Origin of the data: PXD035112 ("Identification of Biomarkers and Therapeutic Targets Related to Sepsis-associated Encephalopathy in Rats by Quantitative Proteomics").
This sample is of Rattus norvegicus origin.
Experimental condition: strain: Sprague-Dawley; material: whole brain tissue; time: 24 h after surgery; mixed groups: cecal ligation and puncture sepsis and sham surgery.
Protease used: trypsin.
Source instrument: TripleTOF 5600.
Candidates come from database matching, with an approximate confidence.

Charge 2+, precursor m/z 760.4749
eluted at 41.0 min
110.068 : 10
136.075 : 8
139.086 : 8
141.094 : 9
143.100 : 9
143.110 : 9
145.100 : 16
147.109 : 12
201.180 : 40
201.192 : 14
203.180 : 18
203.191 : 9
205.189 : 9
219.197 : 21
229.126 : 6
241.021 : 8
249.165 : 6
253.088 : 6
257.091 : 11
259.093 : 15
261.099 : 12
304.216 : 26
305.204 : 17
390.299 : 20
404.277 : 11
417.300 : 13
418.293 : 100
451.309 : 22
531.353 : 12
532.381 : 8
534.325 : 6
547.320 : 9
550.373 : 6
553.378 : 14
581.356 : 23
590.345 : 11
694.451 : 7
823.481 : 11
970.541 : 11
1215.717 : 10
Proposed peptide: [iTRAQ8plex]-LYIEFVK[iTRAQ8plex] 0.99
Modifications: an iTRAQ 8-plex tag on the N-terminus and an iTRAQ 8-plex tag on K7; Precursor error: +5.3 ppm; Explained intensity: 35%; Bonds covered: 6 of 6; Protein: Malectin (Mlec, Q5FVQ4); Protein positions: 190-196; Protein's organism: Rattus norvegicus
Fragment ions: y1 = 451.309, y2 = 550.373, b1 = 418.293, b2 = 581.356, b3 = 694.451, b4 = 823.481, b5 = 970.541, a1 = 390.299, Imm-Y = 136.075